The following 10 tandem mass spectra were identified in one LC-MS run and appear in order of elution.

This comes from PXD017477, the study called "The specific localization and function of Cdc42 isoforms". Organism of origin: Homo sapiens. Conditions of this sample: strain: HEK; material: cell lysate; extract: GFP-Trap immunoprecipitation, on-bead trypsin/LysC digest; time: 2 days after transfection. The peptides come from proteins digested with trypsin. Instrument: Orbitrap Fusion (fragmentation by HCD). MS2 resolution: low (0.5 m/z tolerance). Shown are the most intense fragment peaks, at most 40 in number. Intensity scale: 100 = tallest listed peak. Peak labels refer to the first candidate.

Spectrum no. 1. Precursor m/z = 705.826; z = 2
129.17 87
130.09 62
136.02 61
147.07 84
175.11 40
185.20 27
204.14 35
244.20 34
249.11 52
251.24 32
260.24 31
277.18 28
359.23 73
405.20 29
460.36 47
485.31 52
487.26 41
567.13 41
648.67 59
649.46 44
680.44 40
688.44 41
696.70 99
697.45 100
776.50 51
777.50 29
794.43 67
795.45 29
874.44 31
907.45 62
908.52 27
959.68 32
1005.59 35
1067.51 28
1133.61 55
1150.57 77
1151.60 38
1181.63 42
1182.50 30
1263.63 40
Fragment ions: 136.02: immonium Y, 175.11: y1, 359.23: y3, 460.36: y4, 487.26: b5-NH3, 680.44: y6, 696.70: precursor-H2O++, 794.43: y7, 795.45: y7 M+1, 907.45: y8, 908.52: y8 M+1, 1067.51: y10, 1181.63: y11, 1182.50: y11 M+1
Proposed peptide: QTNGCLNGYTPSR
Reliability: good
Protein: Uridine-cytidine kinase 2 (UCK2, Q9BZX2); Protein positions: 237-249

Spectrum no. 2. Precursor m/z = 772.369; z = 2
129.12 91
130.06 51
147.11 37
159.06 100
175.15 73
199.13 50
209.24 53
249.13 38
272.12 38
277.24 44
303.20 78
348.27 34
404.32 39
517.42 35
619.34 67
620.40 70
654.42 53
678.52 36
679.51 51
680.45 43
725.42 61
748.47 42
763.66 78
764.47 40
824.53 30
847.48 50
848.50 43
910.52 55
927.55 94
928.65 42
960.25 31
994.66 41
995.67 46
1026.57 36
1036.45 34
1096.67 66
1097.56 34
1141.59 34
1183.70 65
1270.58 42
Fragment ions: 175.15: y1, 303.20: y2, 404.32: y3, 517.42: y4, 654.42: y5, 679.51: y12++, 725.42: y6, 763.66: precursor-H2O++, 824.53: y7, 927.55: y8, 928.65: y8 M+1, 1026.57: y9, 1141.59: y10, 1270.58: y11
Proposed peptide: WSEDVCVAHLTQR
Reliability: good
Protein: Dedicator of cytokinesis protein 1 (DOCK1, Q14185); Protein positions: 1249-1261

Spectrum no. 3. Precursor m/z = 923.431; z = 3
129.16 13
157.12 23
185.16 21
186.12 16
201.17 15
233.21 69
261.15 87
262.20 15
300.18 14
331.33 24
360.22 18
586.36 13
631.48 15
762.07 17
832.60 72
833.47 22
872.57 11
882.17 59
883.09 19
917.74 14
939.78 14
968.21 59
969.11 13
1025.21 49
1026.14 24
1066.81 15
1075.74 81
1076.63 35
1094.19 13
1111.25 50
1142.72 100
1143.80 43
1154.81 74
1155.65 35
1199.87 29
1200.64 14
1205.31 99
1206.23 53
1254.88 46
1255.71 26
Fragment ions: 157.12: y1-H2O, 233.21: a2, 261.15: b2, 331.33: y2, 360.22: b3, 631.48: y11++, 832.60: y15++, 882.17: y16++, 917.74: precursor-H2O+++, 939.78: y17++, 968.21: y18++, 1025.21: y19++, 1066.81: y20-H2O++ or y20-NH3++, 1075.74: y20++, 1111.25: y21++, 1154.81: y22++, 1205.31: y23++, 1254.88: y24++
Proposed peptide: FLVTSATNGDVPCSDTTGIQEDADRR
Reliability: good
Protein: Kinase D-interacting substrate of 220 kDa (KIDINS220, Q9ULH0); Protein positions: 855-880

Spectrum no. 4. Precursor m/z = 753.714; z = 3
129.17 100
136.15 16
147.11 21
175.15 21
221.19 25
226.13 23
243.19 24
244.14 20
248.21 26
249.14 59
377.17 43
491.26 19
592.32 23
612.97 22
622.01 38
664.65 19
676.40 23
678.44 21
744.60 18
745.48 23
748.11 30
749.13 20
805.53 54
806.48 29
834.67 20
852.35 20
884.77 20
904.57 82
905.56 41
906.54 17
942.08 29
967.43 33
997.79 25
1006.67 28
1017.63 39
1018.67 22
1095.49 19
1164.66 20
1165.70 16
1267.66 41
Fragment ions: 129.17: y1-H2O, 147.11: y1, 221.19: a2, 248.21: y2, 249.14: b2, 377.17: b3, 491.26: b4, 592.32: b5, 612.97: b10-H2O++, 622.01: b10++, 678.44: b11++, 748.11: precursor-H2O+++, 805.53: y7, 806.48: y7 M+1, 834.67: y14++, 852.35: b7, 904.57: y8, 905.56: y8 M+1, 942.08: y16++, 967.43: b8, 1006.67: b17++, 1017.63: y9, 1018.67: y9 M+1, 1095.49: b9, 1164.66: y10, 1165.70: y10 M+1
Proposed peptide: [-17.0265]-QHQNTMEDKFIVCLNKVTK
Reliability: good
Protein: DNA-dependent protein kinase catalytic subunit (PRKDC, P78527); Protein positions: 2351-2369

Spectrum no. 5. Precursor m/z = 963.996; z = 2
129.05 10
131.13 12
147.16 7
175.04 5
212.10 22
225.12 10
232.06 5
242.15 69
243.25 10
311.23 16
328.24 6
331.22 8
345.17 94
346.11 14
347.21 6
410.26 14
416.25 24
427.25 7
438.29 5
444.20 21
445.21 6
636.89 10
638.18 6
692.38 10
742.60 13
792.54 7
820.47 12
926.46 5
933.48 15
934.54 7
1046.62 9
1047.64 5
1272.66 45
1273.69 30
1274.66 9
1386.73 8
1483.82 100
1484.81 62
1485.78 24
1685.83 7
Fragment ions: 129.05: y1-H2O, 147.16: y1, 225.12: b2-NH3, 242.15: b2, 328.24: b3-NH3, 345.17: b3, 347.21: y3, 416.25: a4, 427.25: b4-NH3, 444.20: b4, 636.89: y11++, 638.18: b6-NH3, 692.38: y6, 742.60: y13++, 820.47: y7, 933.48: y8, 934.54: y8 M+1, 1046.62: y9, 1047.64: y9 M+1, 1272.66: y11, 1273.69: y11 M+1, 1386.73: y12, 1483.82: y13, 1484.81: y13 M+1, 1685.83: y15
Proposed peptide: LQCVPNPELLQTEDSLK
Reliability: good
Protein: Protein VAC14 homolog (VAC14, Q08AM6); Protein positions: 717-733

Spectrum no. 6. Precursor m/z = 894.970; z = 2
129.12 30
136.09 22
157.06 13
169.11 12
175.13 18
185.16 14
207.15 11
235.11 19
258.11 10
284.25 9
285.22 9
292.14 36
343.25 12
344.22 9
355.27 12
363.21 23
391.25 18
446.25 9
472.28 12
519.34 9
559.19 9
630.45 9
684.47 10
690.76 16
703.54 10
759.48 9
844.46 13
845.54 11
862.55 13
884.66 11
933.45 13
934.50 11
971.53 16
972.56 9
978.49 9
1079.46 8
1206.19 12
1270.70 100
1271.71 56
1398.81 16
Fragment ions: 157.06: y1-H2O, 175.13: y1, 207.15: a2, 235.11: b2, 292.14: b3, 343.25: y3, 363.21: a4, 391.25: b4, 472.28: y4, 519.34: b5, 684.47: y6, 884.66: y8, 971.53: y9, 972.56: y9 M+1, 978.49: a10, 1270.70: y12, 1271.71: y12 M+1, 1398.81: y13
Proposed peptide: SFGVQPCVSTVLVEPAR
Reliability: good
Protein: F-box only protein 30 (FBXO30, Q8TB52); Protein positions: 586-602

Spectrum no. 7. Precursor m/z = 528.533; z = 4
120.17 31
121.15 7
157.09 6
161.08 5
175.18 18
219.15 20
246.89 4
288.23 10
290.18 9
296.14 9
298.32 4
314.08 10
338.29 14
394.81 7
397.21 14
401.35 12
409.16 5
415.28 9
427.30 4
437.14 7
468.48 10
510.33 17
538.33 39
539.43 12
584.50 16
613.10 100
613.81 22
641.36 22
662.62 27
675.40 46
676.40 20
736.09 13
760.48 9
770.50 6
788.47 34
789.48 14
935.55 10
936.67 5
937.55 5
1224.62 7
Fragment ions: 120.17: immonium F, 157.09: y1-H2O, 175.18: y1, 288.23: y2, 298.32: b3, 338.29: y5++, 401.35: y3, 427.30: b4, 468.48: y7++, 510.33: b5-H2O, 538.33: y4, 539.43: y4 M+1, 584.50: y9++, 613.10: y10++, 641.36: b6, 662.62: y11++ or b12++, 675.40: y5, 676.40: y5 M+1, 736.09: y12++, 760.48: a7, 788.47: y6 or b7, 935.55: y7, 936.67: y7 M+1, 1224.62: y10
Proposed peptide: LPSETIFVGCEFLHHLLR
Reliability: good
Protein: Gem-associated protein 4 (GEMIN4, P57678); Protein positions: 308-325

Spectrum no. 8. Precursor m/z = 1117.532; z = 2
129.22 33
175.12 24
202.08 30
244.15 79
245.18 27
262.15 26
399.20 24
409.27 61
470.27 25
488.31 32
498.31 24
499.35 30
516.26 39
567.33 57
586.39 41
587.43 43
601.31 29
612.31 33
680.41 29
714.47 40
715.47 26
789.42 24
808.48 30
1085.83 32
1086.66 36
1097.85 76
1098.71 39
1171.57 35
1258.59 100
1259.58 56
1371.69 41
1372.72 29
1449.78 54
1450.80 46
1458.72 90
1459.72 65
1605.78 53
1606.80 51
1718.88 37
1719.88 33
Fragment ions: 175.12: y1, 202.08: b2, 244.15: y2-H2O, 262.15: y2, 399.20: b5-H2O, 409.27: y3, 488.31: a6, 498.31: b6-H2O, 499.35: b6-NH3, 516.26: b6, 586.39: y10++, 601.31: a7, 612.31: b7-NH3, 1171.57: y10, 1258.59: y11, 1259.58: y11 M+1, 1371.69: y12, 1372.72: y12 M+1, 1458.72: y13, 1459.72: y13 M+1, 1605.78: y14, 1606.80: y14 M+1, 1718.88: y15, 1719.88: y15 M+1
Proposed peptide: NSASGVLFSLSCNNFNAVFSR
Reliability: good
Protein: Neurofibromin (NF1, P21359); Protein positions: 136-156

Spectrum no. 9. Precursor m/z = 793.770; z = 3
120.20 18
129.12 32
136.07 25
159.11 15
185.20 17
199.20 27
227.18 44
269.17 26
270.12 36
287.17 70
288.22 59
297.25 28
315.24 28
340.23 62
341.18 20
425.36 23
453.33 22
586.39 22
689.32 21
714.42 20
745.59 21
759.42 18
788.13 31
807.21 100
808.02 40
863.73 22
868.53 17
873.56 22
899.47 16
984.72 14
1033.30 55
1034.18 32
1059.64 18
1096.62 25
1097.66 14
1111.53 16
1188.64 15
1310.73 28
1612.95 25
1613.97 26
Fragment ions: 159.11: immonium W, 270.12: y2-H2O, 287.17: a2, 297.25: b2-H2O, 315.24: b2, 689.32: y18+++, 788.13: precursor-H2O+++, 807.21: y14++, 863.73: y15++, 873.56: y7, 984.72: y17++, 1033.30: y18++, 1059.64: y9, 1188.64: y10, 1612.95: y14, 1613.97: y14 M+1
Proposed peptide: QWPELIPTLIESVKVQDDLR
Reliability: good
Explained intensity: 45%; Protein: Importin-11 (IPO11, Q9UI26); Protein positions: 124-143

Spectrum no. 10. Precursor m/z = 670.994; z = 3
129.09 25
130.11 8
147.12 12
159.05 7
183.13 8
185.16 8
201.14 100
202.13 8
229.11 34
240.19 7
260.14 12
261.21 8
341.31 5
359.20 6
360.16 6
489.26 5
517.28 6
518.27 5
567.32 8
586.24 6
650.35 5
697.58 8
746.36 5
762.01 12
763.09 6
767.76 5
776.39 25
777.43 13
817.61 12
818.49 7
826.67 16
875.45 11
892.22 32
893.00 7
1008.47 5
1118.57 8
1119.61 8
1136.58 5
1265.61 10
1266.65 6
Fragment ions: 129.09: y1-H2O, 147.12: y1, 159.05: immonium W, 201.14: a2, 229.11: b2, 260.14: y2, 341.31: y3-H2O, 359.20: y3, 360.16: b3, 489.26: b4, 697.58: y11++, 746.36: b6, 762.01: y12++, 776.39: y6, 777.43: y6 M+1, 826.67: y13++ or b13++, 875.45: y7, 892.22: y14++, 1008.47: b8, 1118.57: y9, 1136.58: b9, 1265.61: y10, 1266.65: y10 M+1
Proposed peptide: DLMEEKFDQVCQWVLK
Reliability: good
Protein: Serine/threonine-protein kinase mTOR (MTOR, P42345); Protein positions: 364-379